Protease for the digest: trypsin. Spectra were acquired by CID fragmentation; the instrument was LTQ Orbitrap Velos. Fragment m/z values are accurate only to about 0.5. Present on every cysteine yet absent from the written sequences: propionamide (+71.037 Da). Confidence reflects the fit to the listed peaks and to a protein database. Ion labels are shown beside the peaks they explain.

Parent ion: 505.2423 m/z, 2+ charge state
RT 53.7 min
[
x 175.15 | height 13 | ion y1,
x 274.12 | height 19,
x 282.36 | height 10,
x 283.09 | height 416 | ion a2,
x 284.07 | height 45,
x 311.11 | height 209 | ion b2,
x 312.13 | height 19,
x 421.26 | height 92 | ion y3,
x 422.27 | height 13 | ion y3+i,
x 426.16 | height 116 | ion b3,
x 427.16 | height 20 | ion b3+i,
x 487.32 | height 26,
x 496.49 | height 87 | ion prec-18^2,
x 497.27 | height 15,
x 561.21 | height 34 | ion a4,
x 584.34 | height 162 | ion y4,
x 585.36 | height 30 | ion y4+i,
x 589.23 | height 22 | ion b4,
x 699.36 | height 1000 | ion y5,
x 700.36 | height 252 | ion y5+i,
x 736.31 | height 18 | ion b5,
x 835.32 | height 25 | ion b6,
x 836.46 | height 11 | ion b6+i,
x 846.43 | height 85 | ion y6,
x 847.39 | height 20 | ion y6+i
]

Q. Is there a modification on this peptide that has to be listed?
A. No, nothing to report.

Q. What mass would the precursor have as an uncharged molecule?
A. It comes to 1008.470 Da, via (m/z − 1.00728) × 2.

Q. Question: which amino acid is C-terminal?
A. R, arginine.

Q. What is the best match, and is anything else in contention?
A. YFDYFVR
Assignment confidence: near certain, 99%